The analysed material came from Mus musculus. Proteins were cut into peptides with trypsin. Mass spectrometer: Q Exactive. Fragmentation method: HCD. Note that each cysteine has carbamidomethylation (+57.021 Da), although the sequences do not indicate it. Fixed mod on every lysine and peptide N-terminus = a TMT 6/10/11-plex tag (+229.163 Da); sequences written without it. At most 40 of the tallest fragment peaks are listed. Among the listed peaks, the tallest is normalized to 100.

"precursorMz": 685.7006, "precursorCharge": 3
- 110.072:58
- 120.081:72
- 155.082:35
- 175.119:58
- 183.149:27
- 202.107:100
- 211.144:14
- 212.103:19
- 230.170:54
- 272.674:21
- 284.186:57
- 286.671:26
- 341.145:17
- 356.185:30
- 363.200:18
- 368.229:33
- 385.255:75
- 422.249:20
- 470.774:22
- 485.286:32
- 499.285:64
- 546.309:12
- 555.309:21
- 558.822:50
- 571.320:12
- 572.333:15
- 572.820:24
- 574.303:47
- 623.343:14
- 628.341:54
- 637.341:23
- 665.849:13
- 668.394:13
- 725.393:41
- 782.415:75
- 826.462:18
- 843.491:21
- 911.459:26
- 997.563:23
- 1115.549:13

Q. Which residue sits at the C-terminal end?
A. R, arginine.

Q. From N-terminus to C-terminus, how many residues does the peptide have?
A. Residue count: 18.

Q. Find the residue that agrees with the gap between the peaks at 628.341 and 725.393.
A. It works out to 97.052, which fits proline (P) (residue mass 97.053).

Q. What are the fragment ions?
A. 175.119 y1 +R | 385.255 y3 +PI | 571.320 y5 +GE | 628.341 y6 +G | 725.393 y7 +P | 363.200 y7^2 | 782.415 y8 +G | 911.459 y9 +E | 1115.549 y11 +GF | 572.333 b3 +RGE | 286.671 b3^2 | 843.491 b6 +LTG | 422.249 b6^2 | 470.774 b7^2 +P | 997.563 b8 +G | 499.285 b8^2 | 572.820 b9^2 +F | 637.341 b10^2 +E | 665.849 b11^2 +G | 368.229 y3-NH3 | 555.309 b3-NH3 | 668.394 b4-NH3 | 826.462 b6-NH3 | 155.082 int GP | 183.149 int PI-CO | 211.144 int PI | 212.103 int GPG | 341.145 int EGPG | 120.081 immonium F | 230.170 whole tag

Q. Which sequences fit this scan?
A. RGELTGPGFEGPGGEPIR, probability 0.99

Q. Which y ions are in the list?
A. y1, y3, y5, y6, y7, y8, y9 and y11.

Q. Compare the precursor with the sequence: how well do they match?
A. The computed m/z is 685.6989; the error is therefore +2.5 ppm.

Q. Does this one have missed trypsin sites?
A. 1 (after R1).